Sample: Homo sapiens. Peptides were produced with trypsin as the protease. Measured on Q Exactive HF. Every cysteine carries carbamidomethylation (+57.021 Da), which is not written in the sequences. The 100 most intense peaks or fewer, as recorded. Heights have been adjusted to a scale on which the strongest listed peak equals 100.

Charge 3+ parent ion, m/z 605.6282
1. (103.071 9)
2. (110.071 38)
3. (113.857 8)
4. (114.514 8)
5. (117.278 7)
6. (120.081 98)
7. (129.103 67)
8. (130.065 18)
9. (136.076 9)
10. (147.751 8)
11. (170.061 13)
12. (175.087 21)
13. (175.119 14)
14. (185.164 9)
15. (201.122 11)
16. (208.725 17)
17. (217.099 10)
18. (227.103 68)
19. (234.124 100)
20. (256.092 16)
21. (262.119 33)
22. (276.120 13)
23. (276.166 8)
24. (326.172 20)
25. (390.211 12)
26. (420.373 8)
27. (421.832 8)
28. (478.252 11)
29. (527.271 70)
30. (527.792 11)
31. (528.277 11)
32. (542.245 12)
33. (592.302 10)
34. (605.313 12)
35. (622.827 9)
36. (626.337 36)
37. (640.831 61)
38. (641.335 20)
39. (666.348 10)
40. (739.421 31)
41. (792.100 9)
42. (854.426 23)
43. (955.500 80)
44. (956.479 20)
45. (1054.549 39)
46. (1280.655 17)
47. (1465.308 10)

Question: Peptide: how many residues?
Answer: Residues: 16.

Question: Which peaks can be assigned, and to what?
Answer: {"110.071": "imm. H", "120.081": "imm. F", "175.119": "y1", "201.122": "VT internal", "227.103": "PE internal", "234.124": "a2", "262.119": "b2", "276.166": "y2", "326.172": "PEV internal", "390.211": "y3", "478.252": "y8(2+)", "527.271": "y4", "527.792": "y9(2+)", "528.277": "y4 iso1", "542.245": "PEVTD internal", "592.302": "y10(2+)", "626.337": "y5", "640.831": "y11(2+)", "641.335": "y11(2+) iso1", "739.421": "y6", "955.500": "y8", "1054.549": "y9", "1280.655": "y11"}

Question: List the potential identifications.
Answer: NFGTDPEVTDLVHNTR
ID confidence: 99%

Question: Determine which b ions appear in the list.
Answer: b2.

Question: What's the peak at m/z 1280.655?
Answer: Assignment for m/z 1280.655: y11, i.e. the last 11 residues (PEVTDLVHNTR), charge 1+.

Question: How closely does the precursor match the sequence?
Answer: That is an error of +1.8 ppm, since the calculated m/z is 605.6271.

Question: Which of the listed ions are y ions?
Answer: y1, y2, y3, y4, y5, y6, y8, y9, y10 and y11.